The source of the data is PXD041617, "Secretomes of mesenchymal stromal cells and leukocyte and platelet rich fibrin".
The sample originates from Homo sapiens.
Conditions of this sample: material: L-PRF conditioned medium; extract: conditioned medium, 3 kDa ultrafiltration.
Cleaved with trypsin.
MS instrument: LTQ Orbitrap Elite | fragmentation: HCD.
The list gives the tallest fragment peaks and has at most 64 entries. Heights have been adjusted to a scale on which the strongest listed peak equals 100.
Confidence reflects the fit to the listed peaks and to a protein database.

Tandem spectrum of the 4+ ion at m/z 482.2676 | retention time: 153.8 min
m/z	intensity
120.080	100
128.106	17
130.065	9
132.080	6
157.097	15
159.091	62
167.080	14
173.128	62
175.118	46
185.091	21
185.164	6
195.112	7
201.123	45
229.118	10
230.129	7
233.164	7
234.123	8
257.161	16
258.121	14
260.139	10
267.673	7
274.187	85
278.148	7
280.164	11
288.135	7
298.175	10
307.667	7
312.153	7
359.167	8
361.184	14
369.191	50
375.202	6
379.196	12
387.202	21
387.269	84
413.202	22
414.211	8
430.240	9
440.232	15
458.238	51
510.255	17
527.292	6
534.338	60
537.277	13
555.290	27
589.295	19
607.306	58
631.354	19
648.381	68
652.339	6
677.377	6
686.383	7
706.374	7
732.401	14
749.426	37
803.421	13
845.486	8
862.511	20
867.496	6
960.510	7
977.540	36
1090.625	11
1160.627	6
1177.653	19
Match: VTWAPPPSIDLTNFLVR (0.99)
Modified residues: none; Formula: C91H140N22O24; Monoisotopic mass: 1925.0411 Da; Share of listed intensity explained: 89%; Bonds covered: 15 of 16; From protein: Fibronectin (FN1, P02751); Position in protein: 1376-1392; Taxon: Homo sapiens; Measured neutral mass: 1925.041 Da; Order taken from the database: V1-T2
Annotation: 120.080 (imm(F)), 157.097 (internal PS-CO), 159.091 (imm(W)), 167.080 (internal PS-H2O), 173.128 (a2), 175.118 (y1), 185.091 (internal PS), 195.112 (internal PP), 201.123 (b2), 229.118 (internal ID), 230.129 (internal WA-CO), 257.161 (y2-NH3), 258.121 (internal WA), 260.139 (internal TW-CO), 267.673 (y4++), 274.187 (y2), 280.164 (internal PSI-H2O), 288.135 (internal TW), 298.175 (internal PSI), 369.191 (b3-H2O), 375.202 (internal NFL), 379.196 (internal PPPS), 387.202 (b3), 387.269 (y3), 413.202 (internal PSID), 430.240 (a4), 440.232 (b4-H2O), 458.238 (b4), 510.255 (internal PPSID), 527.292 (a5), 534.338 (y4), 537.277 (b5-H2O), 555.290 (b5), 607.306 (internal PPPSID), 631.354 (y5-NH3), 648.381 (y5), 652.339 (b6), 677.377 (y12-H2O++), 686.383 (y12++), 732.401 (y6-NH3), 749.426 (y6), 845.486 (y7-NH3), 862.511 (y7), 960.510 (y8-NH3), 977.540 (y8), 1090.625 (y9), 1160.627 (y10-NH3), 1177.653 (y10)